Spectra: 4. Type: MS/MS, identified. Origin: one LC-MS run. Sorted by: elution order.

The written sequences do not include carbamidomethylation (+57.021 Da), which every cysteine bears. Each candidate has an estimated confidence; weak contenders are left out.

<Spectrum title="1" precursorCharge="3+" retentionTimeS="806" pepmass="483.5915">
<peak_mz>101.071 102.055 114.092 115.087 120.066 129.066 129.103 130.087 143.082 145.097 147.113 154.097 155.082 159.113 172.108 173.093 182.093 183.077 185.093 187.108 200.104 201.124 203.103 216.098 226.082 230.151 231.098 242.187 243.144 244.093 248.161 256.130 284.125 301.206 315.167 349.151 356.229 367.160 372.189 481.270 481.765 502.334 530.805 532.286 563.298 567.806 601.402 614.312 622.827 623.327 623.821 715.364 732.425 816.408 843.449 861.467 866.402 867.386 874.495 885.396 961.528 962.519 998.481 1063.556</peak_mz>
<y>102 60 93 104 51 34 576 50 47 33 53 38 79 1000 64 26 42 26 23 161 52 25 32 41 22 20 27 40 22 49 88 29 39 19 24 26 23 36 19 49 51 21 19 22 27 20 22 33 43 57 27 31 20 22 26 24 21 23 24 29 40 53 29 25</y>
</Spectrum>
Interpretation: SVQATTENKELKT
How sure: secure, 99%
Elemental formula: C60H105N17O24; Intensity explained: 58%; Protein match: Delta(3,5)-Delta(2,4)-dienoyl-CoA isomerase, mitochondrial (ECH1, Q13011)
Assignments:
mz,ion
159.113,a2
187.108,b2
101.071,immonium Q
248.161,y2
155.082,int(AT-H2O)
172.108,int(QA-CO)
102.055,y1-H2O
623.327,y11-H2O++ isotope
962.519,y8
200.104,int(QA)
120.066,y1
481.765,y8++
244.093,int(EN)
622.827,y11-H2O++
216.098,int(EN-CO)
242.187,int(LK)
145.097,int(AT-CO)
203.103,int(TT)
231.098,int(TE)
173.093,int(AT)
1063.556,y9
315.167,b3
861.467,y7
185.093,int(TT-H2O)
226.082,int(EN-H2O)
243.144,int(NK)
532.286,y9++
567.806,y10++
732.425,y6
230.151,y2-H2O
372.189,int(ENK)

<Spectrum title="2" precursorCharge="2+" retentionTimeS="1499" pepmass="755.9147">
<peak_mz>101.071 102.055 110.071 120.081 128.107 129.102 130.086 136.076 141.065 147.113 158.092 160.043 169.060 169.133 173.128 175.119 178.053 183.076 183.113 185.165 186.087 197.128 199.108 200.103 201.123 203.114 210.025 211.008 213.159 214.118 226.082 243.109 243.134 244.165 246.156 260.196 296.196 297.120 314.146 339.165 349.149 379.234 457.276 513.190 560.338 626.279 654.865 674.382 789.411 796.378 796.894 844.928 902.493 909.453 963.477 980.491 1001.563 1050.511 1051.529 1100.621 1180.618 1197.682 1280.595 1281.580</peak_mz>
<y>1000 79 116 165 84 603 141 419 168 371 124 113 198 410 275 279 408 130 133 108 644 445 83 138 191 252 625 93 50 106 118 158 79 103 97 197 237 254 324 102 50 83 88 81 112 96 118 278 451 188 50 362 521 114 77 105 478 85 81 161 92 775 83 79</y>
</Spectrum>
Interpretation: ANQPVVIDNGSGVIK
How sure: secure, 99%
Elemental formula: C65H111N19O22; Intensity explained: 49%
Assignments:
mz,ion
101.071,immonium Q
1197.682,y12
186.087,b2
129.102,y1-H2O
902.493,y9
1001.563,y10
789.411,y8
147.113,y1
314.146,b3
674.382,y7
297.120,b3-NH3
296.196,int(PVV)
169.060,b2-NH3
260.196,y2
1100.621,y11
130.086,y1-NH3
158.092,a2
654.865,y13-NH3++
560.338,y6

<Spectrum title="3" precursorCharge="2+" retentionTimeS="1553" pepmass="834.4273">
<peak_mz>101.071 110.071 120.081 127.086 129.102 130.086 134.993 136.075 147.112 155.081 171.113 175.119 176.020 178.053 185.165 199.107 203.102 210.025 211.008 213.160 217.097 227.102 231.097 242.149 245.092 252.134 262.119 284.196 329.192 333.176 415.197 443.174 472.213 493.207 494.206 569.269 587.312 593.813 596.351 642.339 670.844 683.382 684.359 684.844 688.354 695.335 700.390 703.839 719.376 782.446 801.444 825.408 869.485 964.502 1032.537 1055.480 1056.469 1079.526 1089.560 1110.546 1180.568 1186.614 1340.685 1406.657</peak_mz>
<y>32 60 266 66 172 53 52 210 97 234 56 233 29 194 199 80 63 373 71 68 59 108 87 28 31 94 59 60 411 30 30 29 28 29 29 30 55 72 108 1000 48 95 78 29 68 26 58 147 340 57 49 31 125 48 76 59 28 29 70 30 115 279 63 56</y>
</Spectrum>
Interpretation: TEPGPPGYSVSPAVPGR
How sure: probable, 90%
Elemental formula: C74H114N20O24; Intensity explained: 58%; Protein match: Hepatic and glial cell adhesion molecule (HEPACAM, Q14CZ8)
Assignments:
mz,ion
642.339,y13++
329.192,y3
719.376,y15++
1186.614,y12
155.081,int(PG)
175.119,y1
136.075,immonium Y
869.485,y9
596.351,y6
227.102,int(EP)
683.382,y7
252.134,int(PGP)
231.097,b2
199.107,int(EP-CO)
1032.537,y10
593.813,y12++
1089.560,y11
127.086,int(PG-CO)
203.102,a2
1340.685,y14
782.446,y8
171.113,int(AV)
670.844,y14++
825.408,p-H2O++
569.269,int(PGPPGY)
415.197,int(PPGY)

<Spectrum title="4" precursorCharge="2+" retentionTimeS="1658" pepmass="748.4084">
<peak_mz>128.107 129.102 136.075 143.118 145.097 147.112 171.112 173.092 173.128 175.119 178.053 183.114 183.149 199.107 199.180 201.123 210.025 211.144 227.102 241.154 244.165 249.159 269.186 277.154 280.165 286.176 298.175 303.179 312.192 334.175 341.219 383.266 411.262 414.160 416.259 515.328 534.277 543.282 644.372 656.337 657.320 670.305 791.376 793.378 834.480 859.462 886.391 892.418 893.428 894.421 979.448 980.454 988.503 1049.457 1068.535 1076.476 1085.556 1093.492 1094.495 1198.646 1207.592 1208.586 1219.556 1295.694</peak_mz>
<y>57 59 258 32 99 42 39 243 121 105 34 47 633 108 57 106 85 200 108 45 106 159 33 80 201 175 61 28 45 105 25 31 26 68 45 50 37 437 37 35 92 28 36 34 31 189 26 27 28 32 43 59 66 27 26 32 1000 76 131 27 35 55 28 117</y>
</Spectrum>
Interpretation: VTPIPESQEVLQR
How sure: secure, 99%
Elemental formula: C65H110N18O22; Intensity explained: 61%; Protein match: Dedicator of cytokinesis protein 4 (DOCK4, Q8N1I0)
Assignments:
mz,ion
1085.556,y9
183.149,int(PI-CO)
543.282,y9++
280.165,b3-H2O
211.144,int(PI)
859.462,y7
173.128,a2
1295.694,y11
227.102,int(PE)
199.107,int(TP)
201.123,b2
175.119,y1
988.503,y8
298.175,b3
515.328,y4
183.114,b2-H2O
312.192,int(TPI)
416.259,y3
171.112,int(TP-CO)
534.277,y9-H2O++
644.372,y5
383.266,a4
670.305,int(PESQEV)
303.179,y2
1198.646,y10
1068.535,y9-NH3
411.262,b4
341.219,int(VLQ)

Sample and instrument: The sample comes from Homo sapiens. The sample: run type: fraction series; material: post-mortem brain tissue; clinical group: dementia; fraction: ERLIC fraction 06. Fragmentation | HCD.